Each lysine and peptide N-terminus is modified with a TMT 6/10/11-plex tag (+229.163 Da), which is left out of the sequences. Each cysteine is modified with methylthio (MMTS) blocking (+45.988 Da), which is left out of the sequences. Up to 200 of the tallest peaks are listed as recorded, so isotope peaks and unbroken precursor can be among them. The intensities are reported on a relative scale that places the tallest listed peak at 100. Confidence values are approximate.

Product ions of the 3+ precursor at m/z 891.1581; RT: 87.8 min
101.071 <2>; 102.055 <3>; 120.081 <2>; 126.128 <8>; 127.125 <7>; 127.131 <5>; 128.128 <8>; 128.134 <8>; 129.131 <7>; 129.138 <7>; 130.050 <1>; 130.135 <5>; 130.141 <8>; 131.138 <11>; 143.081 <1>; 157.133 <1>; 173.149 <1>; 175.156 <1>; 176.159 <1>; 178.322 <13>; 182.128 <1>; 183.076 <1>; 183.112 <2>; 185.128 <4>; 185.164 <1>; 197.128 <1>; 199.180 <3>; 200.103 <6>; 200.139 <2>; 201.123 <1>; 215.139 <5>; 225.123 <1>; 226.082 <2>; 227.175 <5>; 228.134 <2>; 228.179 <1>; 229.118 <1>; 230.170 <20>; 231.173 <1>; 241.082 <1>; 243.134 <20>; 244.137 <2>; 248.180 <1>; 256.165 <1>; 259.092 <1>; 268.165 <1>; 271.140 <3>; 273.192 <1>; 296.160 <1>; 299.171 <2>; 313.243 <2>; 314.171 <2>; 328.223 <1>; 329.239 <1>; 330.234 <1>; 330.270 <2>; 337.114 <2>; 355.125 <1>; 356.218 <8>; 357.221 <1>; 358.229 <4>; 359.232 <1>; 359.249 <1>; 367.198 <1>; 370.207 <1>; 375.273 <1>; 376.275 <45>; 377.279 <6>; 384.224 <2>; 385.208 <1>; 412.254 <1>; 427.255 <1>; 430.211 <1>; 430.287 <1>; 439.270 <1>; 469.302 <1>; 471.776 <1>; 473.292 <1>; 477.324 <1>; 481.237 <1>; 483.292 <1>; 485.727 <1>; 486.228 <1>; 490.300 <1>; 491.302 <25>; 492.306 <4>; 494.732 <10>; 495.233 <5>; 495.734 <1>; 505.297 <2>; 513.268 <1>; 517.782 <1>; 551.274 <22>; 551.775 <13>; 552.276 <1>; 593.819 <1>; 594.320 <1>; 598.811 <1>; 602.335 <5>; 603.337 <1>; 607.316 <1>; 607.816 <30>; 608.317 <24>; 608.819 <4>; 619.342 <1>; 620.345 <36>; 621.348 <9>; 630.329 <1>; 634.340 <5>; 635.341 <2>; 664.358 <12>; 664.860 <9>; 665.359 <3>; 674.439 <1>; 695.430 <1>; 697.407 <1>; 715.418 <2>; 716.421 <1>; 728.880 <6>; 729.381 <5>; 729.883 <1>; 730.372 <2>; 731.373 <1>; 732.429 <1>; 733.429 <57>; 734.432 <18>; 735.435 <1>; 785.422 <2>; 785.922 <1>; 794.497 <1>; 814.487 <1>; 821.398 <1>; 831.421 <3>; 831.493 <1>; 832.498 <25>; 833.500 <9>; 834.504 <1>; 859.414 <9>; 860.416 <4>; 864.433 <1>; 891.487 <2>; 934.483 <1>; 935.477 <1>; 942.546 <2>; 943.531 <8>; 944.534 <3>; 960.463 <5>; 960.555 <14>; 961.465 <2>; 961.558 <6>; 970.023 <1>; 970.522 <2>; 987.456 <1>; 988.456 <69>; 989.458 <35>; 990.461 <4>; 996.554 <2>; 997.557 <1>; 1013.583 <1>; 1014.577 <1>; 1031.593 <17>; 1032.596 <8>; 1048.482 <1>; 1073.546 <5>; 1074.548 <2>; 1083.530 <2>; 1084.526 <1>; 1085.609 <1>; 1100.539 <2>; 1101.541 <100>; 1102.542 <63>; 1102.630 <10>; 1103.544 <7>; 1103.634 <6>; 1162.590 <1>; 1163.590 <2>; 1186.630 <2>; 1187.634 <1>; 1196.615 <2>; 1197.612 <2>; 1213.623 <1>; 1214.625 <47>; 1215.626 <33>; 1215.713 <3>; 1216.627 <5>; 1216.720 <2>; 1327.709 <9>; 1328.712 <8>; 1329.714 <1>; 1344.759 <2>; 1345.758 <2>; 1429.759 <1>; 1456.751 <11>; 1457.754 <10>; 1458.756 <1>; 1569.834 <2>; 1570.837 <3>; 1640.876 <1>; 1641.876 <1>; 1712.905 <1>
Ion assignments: no assignments
Peptide candidates: not identified

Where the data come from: Sampled organism(s): Mus musculus. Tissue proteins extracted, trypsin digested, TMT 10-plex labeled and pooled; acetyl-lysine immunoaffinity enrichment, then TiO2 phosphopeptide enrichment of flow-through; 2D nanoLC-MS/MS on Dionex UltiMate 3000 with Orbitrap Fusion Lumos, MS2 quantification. Recorded for this sample: strain: C57BL/6J; material: quadriceps muscle; extract: TiO2 phosphopeptide enrichment (acetyl-lysine flow-through); sex: female; mixed groups: young, aged, aged + Corylin, pooled reference. Enzyme: trypsin. Source instrument: Orbitrap Fusion Lumos.